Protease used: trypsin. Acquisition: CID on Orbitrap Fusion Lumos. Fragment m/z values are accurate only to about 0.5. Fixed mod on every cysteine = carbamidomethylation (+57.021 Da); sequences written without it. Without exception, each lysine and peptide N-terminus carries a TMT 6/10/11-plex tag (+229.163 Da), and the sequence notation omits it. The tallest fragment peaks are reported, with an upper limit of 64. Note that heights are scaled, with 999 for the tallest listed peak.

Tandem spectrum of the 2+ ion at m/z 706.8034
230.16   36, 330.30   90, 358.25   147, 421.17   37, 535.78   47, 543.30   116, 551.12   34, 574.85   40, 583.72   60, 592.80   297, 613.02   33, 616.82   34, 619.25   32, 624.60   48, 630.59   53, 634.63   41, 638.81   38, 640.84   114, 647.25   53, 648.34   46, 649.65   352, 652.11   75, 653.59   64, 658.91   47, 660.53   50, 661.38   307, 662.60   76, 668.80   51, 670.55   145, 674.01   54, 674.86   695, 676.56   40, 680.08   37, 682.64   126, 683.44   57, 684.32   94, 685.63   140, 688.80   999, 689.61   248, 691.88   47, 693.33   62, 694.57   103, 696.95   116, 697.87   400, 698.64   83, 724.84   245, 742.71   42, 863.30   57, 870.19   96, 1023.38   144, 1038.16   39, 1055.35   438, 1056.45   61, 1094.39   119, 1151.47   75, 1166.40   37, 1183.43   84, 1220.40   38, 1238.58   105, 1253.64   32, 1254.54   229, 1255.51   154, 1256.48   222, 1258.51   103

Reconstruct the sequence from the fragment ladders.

The precursor, m/z 706.8034 with charge state 2+, has neutral mass 1411.592 Da.

Here is the b series, read from the N-terminus and starting from a proton (1.007):
b1 358.25: +357.24 = Q with the terminal +229.16
b3 543.30: +185.05 = possibly A + N, or G + Q (order not shown)
b5 863.30: +320.00 = maybe C(+57.02) + C(+57.02)
b6 1023.38: +160.08 = C(+57.02)
b7 1094.39: +71.01 = A
b8 1151.47: +57.08 = G
b9 1238.58: +87.11 = S
Gap between the last b ion and the whole peptide (MH+, less water): 156.01 = R

Putting the steps together: Q[185.05][320.00]CAGSR. This is not a full sequence.

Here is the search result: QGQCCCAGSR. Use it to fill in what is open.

The gap of 185.05 is GQ, calculated 185.080.
The gap of 320.00 is C(cam)C(cam), calculated 320.061.
The peptide's calculated mass is 1411.596 Da.

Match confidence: very high
Assigned peaks:
870.19 y7
1055.35 y9
358.25 b1
543.30 b3
863.30 b5
1023.38 b6
1094.39 b7
1151.47 b8
1238.58 b9
1220.40 b9-H2O
330.30 a1
697.87 precursor-H2O²⁺
1056.45 y9 13C